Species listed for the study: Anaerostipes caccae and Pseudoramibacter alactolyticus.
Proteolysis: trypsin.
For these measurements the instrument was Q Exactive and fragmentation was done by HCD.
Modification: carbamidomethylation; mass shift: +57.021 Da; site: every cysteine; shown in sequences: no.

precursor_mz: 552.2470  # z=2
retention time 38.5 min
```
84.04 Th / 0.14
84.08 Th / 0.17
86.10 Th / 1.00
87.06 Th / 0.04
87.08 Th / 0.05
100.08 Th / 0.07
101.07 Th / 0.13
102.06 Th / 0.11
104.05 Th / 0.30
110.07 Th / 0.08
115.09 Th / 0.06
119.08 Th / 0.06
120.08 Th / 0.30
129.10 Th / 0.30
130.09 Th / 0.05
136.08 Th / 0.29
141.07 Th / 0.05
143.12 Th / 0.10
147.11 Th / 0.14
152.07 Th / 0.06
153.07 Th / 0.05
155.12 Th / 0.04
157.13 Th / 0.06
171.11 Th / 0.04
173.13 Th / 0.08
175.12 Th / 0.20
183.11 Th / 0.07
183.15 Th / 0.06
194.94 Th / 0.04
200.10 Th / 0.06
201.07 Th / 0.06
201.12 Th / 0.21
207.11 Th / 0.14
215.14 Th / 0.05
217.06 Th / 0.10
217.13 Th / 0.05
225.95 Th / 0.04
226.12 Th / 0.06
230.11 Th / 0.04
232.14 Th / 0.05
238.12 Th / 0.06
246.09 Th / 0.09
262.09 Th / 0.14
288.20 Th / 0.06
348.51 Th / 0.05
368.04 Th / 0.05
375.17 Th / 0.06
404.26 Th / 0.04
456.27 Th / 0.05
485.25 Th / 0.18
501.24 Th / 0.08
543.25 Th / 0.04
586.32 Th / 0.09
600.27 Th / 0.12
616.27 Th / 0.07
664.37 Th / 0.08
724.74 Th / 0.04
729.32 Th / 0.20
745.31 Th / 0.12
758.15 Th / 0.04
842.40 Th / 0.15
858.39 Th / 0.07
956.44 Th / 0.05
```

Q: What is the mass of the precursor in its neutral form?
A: With 1.00728 as the proton mass, (m/z − 1.00728) × 2 = 1102.479 Da.

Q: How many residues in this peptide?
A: 8 residues in total.

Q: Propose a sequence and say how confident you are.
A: M(ox)NLEDFYR - confident, 99%

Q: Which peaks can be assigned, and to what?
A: imm E-18 84.04 | imm L/I 86.10 | imm N 87.06 | imm E 102.06 | imm M 104.05 | imm F 120.08 | imm Y 136.08 | y1 175.12 | b2 262.09 | b3 375.17 | y3 485.25 | y4 600.27 | y5 729.32 | y6 842.40 | y7 956.44

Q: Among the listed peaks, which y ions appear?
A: y1, y3, y4, y5, y6 and y7.